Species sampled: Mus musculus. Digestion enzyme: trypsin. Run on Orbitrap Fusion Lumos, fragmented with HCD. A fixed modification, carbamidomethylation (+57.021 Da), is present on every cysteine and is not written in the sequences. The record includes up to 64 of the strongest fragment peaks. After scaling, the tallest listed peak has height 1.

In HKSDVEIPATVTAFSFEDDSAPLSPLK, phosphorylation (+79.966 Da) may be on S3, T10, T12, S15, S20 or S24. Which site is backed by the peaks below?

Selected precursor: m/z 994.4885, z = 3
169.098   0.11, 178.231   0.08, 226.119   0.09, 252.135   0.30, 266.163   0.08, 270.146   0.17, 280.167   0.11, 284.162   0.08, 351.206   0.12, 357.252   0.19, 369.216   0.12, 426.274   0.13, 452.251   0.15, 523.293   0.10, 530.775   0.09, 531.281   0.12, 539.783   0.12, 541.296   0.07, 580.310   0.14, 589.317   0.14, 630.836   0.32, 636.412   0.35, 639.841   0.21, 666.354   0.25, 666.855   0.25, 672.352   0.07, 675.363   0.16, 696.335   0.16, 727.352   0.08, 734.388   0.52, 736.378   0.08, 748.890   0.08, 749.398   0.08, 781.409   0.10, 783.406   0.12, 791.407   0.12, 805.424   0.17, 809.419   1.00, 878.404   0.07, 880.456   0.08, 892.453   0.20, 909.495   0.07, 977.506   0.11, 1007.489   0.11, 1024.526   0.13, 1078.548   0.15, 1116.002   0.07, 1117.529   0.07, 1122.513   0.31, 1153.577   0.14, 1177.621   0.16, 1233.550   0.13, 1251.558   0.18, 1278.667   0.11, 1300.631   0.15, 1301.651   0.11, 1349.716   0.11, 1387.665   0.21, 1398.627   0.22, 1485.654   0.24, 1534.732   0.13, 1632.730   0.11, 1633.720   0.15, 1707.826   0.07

What is seen for y(6) at 734.388 and y(7) at 805.424 fits S24 and does not fit S20. ion(s): y(6) at 734.388, y(10) at 1122.513 and y(12) at 1398.627 | fits: S24 | does not fit: S15. The ion evidence from y(6) at 734.388, y(10) at 1122.513 and y(13) at 1485.654 matches a modified S24 and not a modification on T12. S24 carries the modification: HKSDVEIPATVTAFSFEDDSAPLS[Phospho]PLK.

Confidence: almost certain, 99%
Matched peaks: 169.098: internal-PA; 252.135: internal-PAT-18; 266.163: b(2); 270.146: internal-PAT; 357.252: y(3); 369.216: internal-PATV; 426.274: y(4)-98; 530.775: b(10)-18^2; 539.783: b(10)^2; 580.310: b(11)-18^2; 589.317: b(11)^2; 630.836: b(12)-18^2; 636.412: y(6)-98; 639.841: b(12)^2; 666.354: b(13)-18^2; 666.855: b(13)-17^2; 675.363: b(13)^2; 696.335: b(6); 734.388: y(6); 748.890: b(14)^2; 749.398: b(14)^2 13C; 783.406: b(15)-18^2; 791.407: b(7)-18; 805.424: y(7); 809.419: b(7); 892.453: y(8); 977.506: b(9); 1007.489: y(9); 1024.526: y(10)-98; 1078.548: b(10); 1116.002: b(21)-17^2; 1122.513: y(10); 1153.577: y(11)-98; 1177.621: b(11); 1233.550: y(11)-18; 1251.558: y(11); 1278.667: b(12); 1349.716: b(13); 1387.665: y(13)-98; 1398.627: y(12); 1485.654: y(13); 1534.732: y(14)-98; 1632.730: y(14)